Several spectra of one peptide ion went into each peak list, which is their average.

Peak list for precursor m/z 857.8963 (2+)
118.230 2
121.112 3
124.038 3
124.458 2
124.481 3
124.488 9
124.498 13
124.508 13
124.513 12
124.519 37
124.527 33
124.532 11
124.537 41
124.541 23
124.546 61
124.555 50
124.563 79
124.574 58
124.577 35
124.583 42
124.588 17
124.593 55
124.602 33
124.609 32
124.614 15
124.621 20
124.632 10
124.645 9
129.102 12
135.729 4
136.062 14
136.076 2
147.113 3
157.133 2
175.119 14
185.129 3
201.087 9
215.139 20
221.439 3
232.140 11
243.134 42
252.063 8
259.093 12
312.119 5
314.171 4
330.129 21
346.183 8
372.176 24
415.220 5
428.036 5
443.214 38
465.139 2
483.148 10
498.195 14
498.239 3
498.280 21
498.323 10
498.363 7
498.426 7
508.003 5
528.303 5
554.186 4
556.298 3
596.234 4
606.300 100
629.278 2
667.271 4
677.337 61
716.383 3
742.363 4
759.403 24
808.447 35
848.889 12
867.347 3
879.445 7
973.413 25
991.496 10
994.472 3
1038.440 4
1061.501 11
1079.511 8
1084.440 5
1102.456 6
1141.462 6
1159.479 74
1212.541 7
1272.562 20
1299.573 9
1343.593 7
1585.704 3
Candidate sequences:
* KAN[+0.9840]TSSMDYYHQLR - fairly confident
Mods: deamidation on N3; Chemical formula: C73H111N21O25S; Share of listed intensity explained: 3%; Protein's organism: Escherichia coli
Fragment matches: 175.119 (y(1)), 716.383 (y(5)), 879.445 (y(6)), 994.472 (y(7)), 1212.541 (y(9)), 848.889 (precursor-H2O++), 136.076 (imm Y)

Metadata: In terms of species, the sample is from Escherichia coli. The spectra were recorded with HCD fragmentation.